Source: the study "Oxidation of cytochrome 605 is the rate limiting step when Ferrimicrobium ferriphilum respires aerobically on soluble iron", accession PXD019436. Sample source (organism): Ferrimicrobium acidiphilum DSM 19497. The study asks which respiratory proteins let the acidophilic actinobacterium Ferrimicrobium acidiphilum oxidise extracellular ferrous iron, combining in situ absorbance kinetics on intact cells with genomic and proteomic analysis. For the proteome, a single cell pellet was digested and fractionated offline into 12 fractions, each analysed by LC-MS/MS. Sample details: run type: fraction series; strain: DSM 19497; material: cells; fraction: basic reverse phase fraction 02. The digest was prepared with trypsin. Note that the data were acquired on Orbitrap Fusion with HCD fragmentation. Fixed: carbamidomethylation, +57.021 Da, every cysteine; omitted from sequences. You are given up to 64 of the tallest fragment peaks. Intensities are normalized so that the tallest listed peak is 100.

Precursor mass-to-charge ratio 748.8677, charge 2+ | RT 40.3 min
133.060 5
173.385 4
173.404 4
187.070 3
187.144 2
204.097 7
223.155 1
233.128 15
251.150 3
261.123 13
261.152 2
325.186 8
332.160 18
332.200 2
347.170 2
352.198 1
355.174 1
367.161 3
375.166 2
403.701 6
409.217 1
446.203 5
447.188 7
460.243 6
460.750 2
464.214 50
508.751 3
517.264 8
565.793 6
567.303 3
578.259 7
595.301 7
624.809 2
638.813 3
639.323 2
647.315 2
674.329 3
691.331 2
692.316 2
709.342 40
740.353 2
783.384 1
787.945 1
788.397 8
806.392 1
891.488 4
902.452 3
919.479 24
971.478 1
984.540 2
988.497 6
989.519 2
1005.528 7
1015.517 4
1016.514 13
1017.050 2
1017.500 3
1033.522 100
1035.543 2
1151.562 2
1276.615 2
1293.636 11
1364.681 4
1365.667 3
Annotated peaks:
- 133.060: y1
- 204.097: y2
- 367.161: y3
- 464.214: y4
- 578.259: y5
- 788.397: y7
- 251.150: b2
- 352.198: b3
- 409.217: b4
- 595.301: b5
- 709.342: b6
- 355.174: b6++
- 806.392: b7
- 403.701: b7++
- 919.479: b8
- 460.243: b8++
- 1033.522: b9
- 517.264: b9++
- 565.793: b10++
- 1293.636: b11
- 647.315: b11++
- 1364.681: b12
- 187.070: y2-NH3
- 446.203: y4-H2O
- 447.188: y4-NH3
- 692.316: b6-NH3
- 1015.517: b9-H2O
- 508.751: b9-NH3++
- 1276.615: b11-NH3
- 638.813: b11-NH3++
- 674.329: b12-NH3++
- 223.155: a2
- 567.303: a5
- 891.488: a8
- 1005.528: a9
- 740.353: precursor-NH3++
- 233.128: internal PY-CO
- 261.123: internal PY
- 325.186: internal NPL
- 332.160: internal PYA
- 375.166: internal NPY
Call: HLTGWNPLNPYAN
Chance of being right: 0.99
Precursor error: +0.0 ppm | Matched intensity: 86% | Cleavages seen: 11 of 12 | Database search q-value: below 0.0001 | From protein: Bacterial extracellular solute-binding protein (FEAC_15970, A0A0D8FTR0) | Measured neutral mass: 1495.721 Da